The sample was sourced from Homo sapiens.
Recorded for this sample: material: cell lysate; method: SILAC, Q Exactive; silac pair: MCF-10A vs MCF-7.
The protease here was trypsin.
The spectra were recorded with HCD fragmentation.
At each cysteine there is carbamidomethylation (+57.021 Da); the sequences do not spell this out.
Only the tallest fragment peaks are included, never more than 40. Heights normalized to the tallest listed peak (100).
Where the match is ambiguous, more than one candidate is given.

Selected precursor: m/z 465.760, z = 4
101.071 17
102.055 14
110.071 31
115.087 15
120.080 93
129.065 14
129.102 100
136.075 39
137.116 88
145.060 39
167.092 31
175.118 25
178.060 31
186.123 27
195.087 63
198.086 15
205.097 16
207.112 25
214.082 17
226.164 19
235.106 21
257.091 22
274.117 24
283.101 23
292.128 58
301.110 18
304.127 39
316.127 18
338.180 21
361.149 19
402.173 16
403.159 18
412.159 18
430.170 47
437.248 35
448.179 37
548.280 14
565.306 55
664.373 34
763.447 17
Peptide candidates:
  GHYKGQQIGKVVQVYR (90%)
Modified residues: none
Elemental formula: C84H134N26O22
Calculated mass: 1859.0166 Da
Share of listed intensity explained: 30%
Bonds covered: 7 of 15
Annotation:
101.071  immonium Q
110.071  immonium H
136.075  immonium Y
167.092  a2
175.118  y1
195.087  b2
338.180  y2
437.248  y3
548.280  y4-NH3
565.306  y4
664.373  y5
763.447  y6